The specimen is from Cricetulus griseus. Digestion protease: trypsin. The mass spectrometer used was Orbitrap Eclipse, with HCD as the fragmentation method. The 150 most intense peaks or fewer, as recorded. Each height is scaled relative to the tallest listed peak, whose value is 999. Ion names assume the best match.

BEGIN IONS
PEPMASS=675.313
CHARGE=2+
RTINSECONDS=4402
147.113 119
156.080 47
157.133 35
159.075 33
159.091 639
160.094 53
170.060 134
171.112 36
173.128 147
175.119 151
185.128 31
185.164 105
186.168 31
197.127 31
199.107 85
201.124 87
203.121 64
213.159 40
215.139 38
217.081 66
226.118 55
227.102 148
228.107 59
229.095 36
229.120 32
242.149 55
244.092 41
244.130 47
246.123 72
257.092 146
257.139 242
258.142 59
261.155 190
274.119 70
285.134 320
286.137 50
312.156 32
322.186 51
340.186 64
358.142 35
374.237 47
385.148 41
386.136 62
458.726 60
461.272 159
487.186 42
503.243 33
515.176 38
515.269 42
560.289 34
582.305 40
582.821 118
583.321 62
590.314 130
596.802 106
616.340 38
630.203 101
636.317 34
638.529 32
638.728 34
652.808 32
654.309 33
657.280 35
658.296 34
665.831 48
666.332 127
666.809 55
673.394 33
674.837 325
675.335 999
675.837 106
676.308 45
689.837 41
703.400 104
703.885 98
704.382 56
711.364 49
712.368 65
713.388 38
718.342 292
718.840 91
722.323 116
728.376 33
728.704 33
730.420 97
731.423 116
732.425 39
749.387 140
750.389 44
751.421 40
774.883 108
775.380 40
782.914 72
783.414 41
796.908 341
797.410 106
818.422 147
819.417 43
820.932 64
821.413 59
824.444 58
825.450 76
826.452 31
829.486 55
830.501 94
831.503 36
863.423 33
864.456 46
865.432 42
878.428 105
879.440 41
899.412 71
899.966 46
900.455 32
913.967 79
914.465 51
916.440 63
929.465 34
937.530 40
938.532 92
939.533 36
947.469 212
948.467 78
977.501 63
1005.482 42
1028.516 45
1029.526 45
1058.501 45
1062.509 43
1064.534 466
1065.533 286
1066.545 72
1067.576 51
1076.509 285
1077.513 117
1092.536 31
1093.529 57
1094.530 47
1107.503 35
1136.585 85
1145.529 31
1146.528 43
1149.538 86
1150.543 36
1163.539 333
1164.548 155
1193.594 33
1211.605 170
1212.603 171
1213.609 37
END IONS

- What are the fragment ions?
  147.113,y1+ +K
261.155,y2+ +N
374.237,y3+ +I
461.272,y4+ +S
590.314,y5+ +E
703.400,y6+ +L
818.422,y7+ +D
947.469,y8+ +E
1076.509,y9+ +E
1163.539,y10+ +S
274.119,b2+ +WS
244.130,y2-NH3+
929.465,y8-H2O+
1058.501,y9-H2O+
1145.529,y10-H2O+
1146.528,y10-NH3+
385.148,b3-H2O+
246.123,a2+
666.809,prec-NH3++
159.091,imm W
160.094,imm W isotope
948.467,y8+ isotope
1077.513,y9+ isotope
1164.548,y10+ isotope

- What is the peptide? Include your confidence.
    WSEEDLESINK [almost certain]
Likely co-fragmented peptide: VRDTYLDTQVVGQTGVIR [z=3] - y1+ 175.119, y6+ 673.394, y7+ 730.420, y8+ 829.486, b7+ 863.423, b9+ 1092.536